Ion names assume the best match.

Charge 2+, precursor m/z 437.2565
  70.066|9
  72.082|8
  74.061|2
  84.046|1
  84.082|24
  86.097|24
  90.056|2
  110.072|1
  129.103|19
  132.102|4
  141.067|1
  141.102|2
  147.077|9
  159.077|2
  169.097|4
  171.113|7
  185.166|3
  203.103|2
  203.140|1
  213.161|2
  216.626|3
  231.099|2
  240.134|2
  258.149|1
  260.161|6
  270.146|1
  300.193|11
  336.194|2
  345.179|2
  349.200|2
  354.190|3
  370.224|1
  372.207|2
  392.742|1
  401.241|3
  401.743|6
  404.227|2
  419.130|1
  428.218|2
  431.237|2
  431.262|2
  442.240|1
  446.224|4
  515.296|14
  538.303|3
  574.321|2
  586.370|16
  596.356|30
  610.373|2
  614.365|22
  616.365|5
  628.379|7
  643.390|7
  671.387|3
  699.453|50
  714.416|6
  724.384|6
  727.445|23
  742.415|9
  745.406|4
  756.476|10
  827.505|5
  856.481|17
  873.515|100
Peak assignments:
- y1+, 132.10
- y2+, 203.14
- y3+, 300.19
- y4+, 401.24
- y6+, 616.37
- y7+, 745.41
- b2+, 258.15
- b3+, 345.18
- b5+, 574.32
- b6++, 336.19
- b7+, 742.42
- b2-H2O+, 240.13
- a7+, 714.42
- Imm-P, 70.07
- Imm-T, 74.06
- Imm-E-H2O, 84.05
- Imm-K-NH3, 84.08
- Imm-L/I, 86.10
Suggested sequence: KESKTPAI
Confidence: 0.90
Calculated monoisotopic mass: 872.4967 Da
Precursor mass error: +2.0 ppm
Bonds covered: 7 of 7
Source protein: Catenin delta-1 (CTNND1, O60716)
Residues: 673-680
Observed mass: 872.498 Da
Order taken from the database: none

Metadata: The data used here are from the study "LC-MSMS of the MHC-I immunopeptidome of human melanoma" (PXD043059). The sample analysed here came from Homo sapiens. Experimental condition: extract: MHC class I immunoprecipitated peptides. Was there a digestion step? No, the peptides were measured without protease treatment. MS/MS acquired on orbitrap.